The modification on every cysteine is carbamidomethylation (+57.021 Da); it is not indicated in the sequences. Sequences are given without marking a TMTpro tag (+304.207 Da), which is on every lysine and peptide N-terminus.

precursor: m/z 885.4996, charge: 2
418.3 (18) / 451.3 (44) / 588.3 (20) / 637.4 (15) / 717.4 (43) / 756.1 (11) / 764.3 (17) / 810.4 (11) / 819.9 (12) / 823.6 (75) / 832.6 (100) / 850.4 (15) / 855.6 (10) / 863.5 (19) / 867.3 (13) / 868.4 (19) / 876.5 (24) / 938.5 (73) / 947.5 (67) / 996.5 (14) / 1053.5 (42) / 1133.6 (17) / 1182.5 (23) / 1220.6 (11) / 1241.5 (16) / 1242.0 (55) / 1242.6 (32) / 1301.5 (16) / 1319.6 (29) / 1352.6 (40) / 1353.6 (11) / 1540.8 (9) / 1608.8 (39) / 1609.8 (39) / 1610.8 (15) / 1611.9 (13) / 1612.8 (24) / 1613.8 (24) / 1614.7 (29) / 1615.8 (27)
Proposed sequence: LGLEN[+0.9840]DWSVK
Conf.: almost certain, 99%
Other candidates: none
Mods: deamidation on N5
Precursor mass error: -0.6 ppm
Explained intensity: 58%
Backbone bonds with an ion: 8 of 9
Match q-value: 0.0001
Protein's organism: Streptomyces formicae
Observed mass: 1768.985 Da
Stretches of unproven order: G2-L3
Assigned peaks: 418.3 b1; 451.3 y1; 588.3 b3; 637.4 y3; 717.4 b4; 823.6 y4; 832.6 b5; 876.5 p-H2O++; 938.5 y5; 947.5 b6; 1053.5 y6; 1133.6 b7; 1182.5 y7; 1220.6 b8; 1319.6 b9; 1352.6 y9; 1353.6 y9 iso1

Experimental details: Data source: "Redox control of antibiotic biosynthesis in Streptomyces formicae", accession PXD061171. The sample analysed here came from Streptomyces formicae. Experimental condition: material: whole-cell biomass; medium: SFM agar; time: 5 days growth. The proteins underwent trypsin digestion. The instrument was Orbitrap Eclipse, and the fragmentation method was CID. Low-resolution MS/MS; allow 0.5 m/z on fragment masses.